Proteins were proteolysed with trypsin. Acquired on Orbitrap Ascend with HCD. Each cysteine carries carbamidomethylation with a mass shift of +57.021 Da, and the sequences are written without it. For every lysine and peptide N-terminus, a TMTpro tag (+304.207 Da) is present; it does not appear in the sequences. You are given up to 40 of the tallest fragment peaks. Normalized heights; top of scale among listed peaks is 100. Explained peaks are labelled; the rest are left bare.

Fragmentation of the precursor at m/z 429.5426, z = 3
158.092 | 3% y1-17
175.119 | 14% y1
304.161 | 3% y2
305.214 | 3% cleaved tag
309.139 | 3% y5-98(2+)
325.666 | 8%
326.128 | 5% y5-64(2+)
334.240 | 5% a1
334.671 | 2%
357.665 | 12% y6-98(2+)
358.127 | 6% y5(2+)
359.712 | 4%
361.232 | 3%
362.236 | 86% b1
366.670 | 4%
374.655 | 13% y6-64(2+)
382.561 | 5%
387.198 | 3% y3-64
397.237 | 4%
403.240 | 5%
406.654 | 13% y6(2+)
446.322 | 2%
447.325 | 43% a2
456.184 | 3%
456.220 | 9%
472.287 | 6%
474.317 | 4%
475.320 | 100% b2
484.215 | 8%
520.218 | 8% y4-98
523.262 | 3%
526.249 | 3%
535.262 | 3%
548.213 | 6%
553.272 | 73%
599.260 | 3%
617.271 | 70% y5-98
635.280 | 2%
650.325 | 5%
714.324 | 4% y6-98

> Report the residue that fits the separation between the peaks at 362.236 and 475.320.
The spacing comes out at 113.084. That corresponds to leucine or isoleucine (L/I), residue mass 113.084.

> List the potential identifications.
GLPPS[Phospho]M[Oxidation]ER - high, 99%

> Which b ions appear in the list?
b1 and b2.

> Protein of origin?
RNA-binding motif protein, X chromosome (RBMX, P38159), residues 348 to 355.

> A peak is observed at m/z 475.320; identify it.
mz=475.320; ion=b2; description=the first 2 residues (GL), charge 1+

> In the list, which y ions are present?
y1, y2, y5 and y6.